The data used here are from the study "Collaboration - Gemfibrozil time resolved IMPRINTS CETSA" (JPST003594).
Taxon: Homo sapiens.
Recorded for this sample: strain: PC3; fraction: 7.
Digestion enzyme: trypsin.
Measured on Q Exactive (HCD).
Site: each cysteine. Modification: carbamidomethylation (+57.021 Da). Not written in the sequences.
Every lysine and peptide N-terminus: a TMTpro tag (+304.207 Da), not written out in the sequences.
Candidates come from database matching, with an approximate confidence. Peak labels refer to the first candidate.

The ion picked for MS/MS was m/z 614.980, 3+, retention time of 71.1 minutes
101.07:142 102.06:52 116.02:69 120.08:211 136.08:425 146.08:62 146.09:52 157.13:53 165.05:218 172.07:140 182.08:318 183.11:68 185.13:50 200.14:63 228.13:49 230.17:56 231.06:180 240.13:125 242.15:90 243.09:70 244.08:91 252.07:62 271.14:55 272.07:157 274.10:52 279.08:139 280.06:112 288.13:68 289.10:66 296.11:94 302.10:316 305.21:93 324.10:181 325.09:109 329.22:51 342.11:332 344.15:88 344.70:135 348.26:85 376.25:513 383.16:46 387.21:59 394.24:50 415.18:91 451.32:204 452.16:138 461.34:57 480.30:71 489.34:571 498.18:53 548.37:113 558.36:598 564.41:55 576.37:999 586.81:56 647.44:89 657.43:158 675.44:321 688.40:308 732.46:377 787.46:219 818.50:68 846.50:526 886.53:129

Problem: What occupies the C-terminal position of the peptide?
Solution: It is tyrosine (Y).

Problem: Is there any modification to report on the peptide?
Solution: No, none to report.

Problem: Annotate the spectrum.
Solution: y(1) +Y 182.08, y(2) +C 342.11, b(1) +A 376.25, b(2) +L 489.34, b(3) +S 576.37, b(4) +V 675.44, b(5) +G 732.46, b(6) +N 846.50, y(2)-H2O 324.10, y(3)-H2O 452.16, b(3)-H2O 558.36, b(4)-H2O 657.43, a(1) 348.26, a(2) 461.34, a(3) 548.37, a(4) 647.44, a(6) 818.50, internal AL-CO 157.13, internal GN 172.07, internal AL 185.13, internal NI-CO 200.14, internal NI 228.13, internal DD 231.06, internal LQ 242.15, internal VGN 271.14, internal QC 289.10, internal DDA 302.10, internal IDD 344.15, internal IDDA 415.18, immonium Q 101.07, immonium Y 136.08, intact tag 305.21

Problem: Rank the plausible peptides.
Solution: ALSVGNIDDALQCY, 99%

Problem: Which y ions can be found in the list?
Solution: y1 and y2.